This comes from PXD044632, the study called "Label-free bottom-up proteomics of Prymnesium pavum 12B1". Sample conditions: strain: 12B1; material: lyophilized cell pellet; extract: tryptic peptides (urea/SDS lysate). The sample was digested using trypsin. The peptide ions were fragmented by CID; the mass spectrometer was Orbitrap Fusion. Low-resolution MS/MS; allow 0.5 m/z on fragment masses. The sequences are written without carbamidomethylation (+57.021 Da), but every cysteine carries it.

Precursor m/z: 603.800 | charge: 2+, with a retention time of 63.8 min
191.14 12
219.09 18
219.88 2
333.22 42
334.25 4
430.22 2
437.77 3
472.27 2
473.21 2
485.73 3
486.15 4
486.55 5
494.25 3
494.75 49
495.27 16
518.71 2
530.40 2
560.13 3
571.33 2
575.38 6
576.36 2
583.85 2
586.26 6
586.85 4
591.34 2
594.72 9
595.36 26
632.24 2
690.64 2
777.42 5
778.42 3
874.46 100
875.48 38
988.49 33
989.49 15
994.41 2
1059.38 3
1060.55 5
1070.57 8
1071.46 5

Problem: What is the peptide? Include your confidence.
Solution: FANPSDSDLIK (prob. 99%)

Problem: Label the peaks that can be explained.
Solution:
a2	191.14
b2	219.09
b3	333.22
b4	430.22
y8++	437.77
y9-H2O++	485.73
y9++	494.75
y10++	530.40
y5	575.38
y5 isotope	576.36
precursor-H2O++	594.72
b6	632.24
y7	777.42
y7 isotope	778.42
y8	874.46
y8 isotope	875.48
y9	988.49
y9 isotope	989.49
b10	1060.55

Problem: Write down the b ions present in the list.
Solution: b2, b3, b4, b6 and b10.

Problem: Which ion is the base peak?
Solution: The annotation at m/z 874.46 is y8, which stands for the last 8 residues (PSDSDLIK), charge 1+.